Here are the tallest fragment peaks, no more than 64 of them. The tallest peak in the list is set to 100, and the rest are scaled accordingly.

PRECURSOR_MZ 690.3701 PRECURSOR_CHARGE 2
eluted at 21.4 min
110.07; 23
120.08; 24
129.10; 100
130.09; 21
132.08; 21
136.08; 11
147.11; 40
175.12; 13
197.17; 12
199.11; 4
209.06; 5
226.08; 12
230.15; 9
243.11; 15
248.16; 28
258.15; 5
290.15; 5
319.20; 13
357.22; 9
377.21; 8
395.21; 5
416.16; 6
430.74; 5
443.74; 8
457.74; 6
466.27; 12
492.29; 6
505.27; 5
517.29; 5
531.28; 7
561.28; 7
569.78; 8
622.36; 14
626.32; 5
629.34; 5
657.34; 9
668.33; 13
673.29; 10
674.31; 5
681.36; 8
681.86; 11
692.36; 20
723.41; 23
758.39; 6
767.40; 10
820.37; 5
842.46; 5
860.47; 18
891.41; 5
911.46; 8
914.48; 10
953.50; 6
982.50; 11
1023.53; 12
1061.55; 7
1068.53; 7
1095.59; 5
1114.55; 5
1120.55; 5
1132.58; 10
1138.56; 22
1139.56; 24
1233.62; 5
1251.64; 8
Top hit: KIDYHTGVFATK [0.99]
Calculated monoisotopic mass: 1378.7245 Da; Error: +0.8 ppm; Intensity explained: 65%; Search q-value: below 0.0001
Identified fragments: 147.11 is y1+ +K | 248.16 is y2+ +T | 319.20 is y3+ +A | 466.27 is y4+ +F | 622.36 is y6+ +GV | 723.41 is y7+ +T | 860.47 is y8+ +H | 430.74 is y8++ | 1023.53 is y9+ +Y | 1138.56 is y10+ +D | 569.78 is y10++ | 1251.64 is y11+ +I | 626.32 is y11++ | 357.22 is b3+ +KID | 657.34 is b5+ +YH | 758.39 is b6+ +T | 914.48 is b8+ +GV | 457.74 is b8++ | 1061.55 is b9+ +F | 531.28 is b9++ | 1132.58 is b10+ +A | 1233.62 is b11+ +T | 129.10 is y1-H2O+ | 130.09 is y1-NH3+ | 230.15 is y2-H2O+ | 842.46 is y8-H2O+ | 1120.55 is y10-H2O+ | 629.34 is a5+ | 681.86 is precursor-NH3++ | 258.15 is int TGV | 416.16 is int DYH | 110.07 is imm. H | 120.08 is imm. F | 136.08 is imm. Y
Probably mixed in: NQADSVVYQTEK, 2+, precursor 691.33. Ions: 243.11 is b2+ | 377.21 is y3+ | 505.27 is y4+ | 668.33 is y5+ | 767.40 is y6+ | 953.50 is y8+ | 1068.53 is y9+ | 1139.56 is y10+

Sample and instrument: The sample was digested using trypsin. Fragmentation type: HCD.